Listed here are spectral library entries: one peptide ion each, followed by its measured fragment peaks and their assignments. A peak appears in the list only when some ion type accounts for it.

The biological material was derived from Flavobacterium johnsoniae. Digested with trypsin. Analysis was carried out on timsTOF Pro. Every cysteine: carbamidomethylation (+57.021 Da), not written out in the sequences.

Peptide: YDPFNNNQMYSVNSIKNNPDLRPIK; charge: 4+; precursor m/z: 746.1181
(251.101 9%) a2+
(279.095 7%) b2+
(536.644 2%) y14+++
(597.852 2%) y10++
(626.435 4%) y5+
(697.911 2%) y12++
(698.407 3%) y12++ M+1
(715.319 4%) internal PFNNNQ
(838.517 2%) y7+
(847.982 6%) y15++
(920.997 5%) y16-NH3++
(929.513 11%) y16++
(1066.589 3%) y9+
(1307.774 4%) y11+
(1409.698 4%) y24++
(1508.857 11%) y13+
(1607.925 5%) y14+
(1694.950 17%) y15+
(1858.014 16%) y16+
(1989.048 5%) y17+
(2459.247 4%) y21+
(2686.338 12%) y23-NH3+
(2703.366 100%) y23+
Assignment confidence: almost certain, 99%